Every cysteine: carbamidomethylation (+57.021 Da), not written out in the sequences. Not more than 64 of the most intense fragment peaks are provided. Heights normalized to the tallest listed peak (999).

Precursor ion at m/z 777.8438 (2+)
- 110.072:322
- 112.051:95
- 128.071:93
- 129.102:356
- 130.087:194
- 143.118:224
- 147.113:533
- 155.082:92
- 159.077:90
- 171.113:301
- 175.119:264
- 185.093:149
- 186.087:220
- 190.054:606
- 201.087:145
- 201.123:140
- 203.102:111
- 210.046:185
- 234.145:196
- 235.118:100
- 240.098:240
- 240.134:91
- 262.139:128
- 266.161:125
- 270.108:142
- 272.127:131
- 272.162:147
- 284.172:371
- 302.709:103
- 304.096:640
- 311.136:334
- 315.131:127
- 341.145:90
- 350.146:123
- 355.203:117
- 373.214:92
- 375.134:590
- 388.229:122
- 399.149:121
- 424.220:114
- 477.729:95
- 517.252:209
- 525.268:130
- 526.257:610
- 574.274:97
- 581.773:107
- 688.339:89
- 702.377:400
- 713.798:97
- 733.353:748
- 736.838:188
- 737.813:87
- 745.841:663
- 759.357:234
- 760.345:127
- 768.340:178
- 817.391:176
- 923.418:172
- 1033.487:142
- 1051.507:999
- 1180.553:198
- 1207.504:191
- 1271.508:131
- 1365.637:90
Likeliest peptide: (+42.01)-M(+15.99)NAEPHDFRDHK (confident)
Modified residues: acetylation on the N-terminus and oxidation on M1
Molecular formula: C65H95N21O22S
Error: +3.2 ppm
Bonds covered: 9 of 11
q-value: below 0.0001
Species: Caenorhabditis elegans
Neutral mass: 1553.673 Da
Fragment matches:
  110.072 imm. H
  129.102 y1-H2O
  130.087 y1-NH3
  147.113 y1
  186.087 NA internal
  190.054 b1
  201.087 AE internal
  235.118 PH internal
  240.098 b2-CH4SO
  266.161 y2-H2O
  284.172 y2
  304.096 b2
  311.136 b3-CH4SO
  315.131 NAE internal
  350.146 PHD internal
  375.134 b3
  477.729 y7^2
  517.252 y8-H2O^2
  526.257 y8^2
  581.773 y9-H2O^2
  702.377 y5
  745.841 p-CH4SO^2
  768.340 PHDFRD internal
  817.391 y6
  1033.487 y8-H2O
  1051.507 y8
  1180.553 y9
  1271.508 b10
  1365.637 y11

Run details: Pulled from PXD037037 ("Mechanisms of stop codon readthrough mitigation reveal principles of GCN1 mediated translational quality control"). Species in the dataset: Caenorhabditis elegans and Homo sapiens. Proteins were proteolysed with trypsin. The fragmentation method was HCD, and the measurements were made on Q Exactive HF.